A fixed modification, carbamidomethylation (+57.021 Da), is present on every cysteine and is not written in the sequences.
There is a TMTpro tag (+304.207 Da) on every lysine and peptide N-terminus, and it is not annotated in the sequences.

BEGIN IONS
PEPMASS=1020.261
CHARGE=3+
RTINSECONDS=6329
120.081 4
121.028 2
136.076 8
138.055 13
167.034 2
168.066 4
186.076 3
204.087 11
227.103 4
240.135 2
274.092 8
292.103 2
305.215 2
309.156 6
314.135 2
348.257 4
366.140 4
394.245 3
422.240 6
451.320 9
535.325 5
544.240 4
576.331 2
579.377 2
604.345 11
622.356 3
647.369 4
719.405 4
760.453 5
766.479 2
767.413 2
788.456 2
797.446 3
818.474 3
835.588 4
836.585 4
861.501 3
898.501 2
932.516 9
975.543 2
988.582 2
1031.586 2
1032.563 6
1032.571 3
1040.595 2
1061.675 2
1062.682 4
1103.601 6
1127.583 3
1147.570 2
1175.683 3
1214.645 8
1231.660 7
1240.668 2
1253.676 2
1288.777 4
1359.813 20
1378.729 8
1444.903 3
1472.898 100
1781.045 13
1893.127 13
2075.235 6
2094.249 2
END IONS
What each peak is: b2 +KV 836.585; b4 +PE 1062.682; b6 +PE 1288.777; b7 +A 1359.813; b8 +I 1472.898; b11 +PPN 1781.045; b14 +ILS 2094.249; a8 1444.903; internal PPN 309.156; internal IPPN 422.240; internal PPNIL 535.325; internal PPNILS 622.356; Imm-Y 136.076; whole tag 305.215
Peptide call: KVPEPEAIPPNILSYLVTGISVN [strong, 85%]
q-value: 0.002 | From protein: Plasma membrane calcium-transporting ATPase 1 (Atp2b1, P11505) | Taxon: Rattus norvegicus | Neutral mass: 3057.761 Da | Peptide ends: one end was not made by the enzyme

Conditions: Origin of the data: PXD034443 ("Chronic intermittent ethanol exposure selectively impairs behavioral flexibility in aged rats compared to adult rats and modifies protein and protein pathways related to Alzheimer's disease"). The sample derives from Rattus norvegicus. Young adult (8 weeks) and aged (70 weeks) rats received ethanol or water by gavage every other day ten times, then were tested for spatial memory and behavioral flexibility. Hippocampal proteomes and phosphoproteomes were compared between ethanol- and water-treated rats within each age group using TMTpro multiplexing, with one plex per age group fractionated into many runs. Cleaved with trypsin. Data were collected on Q Exactive HF.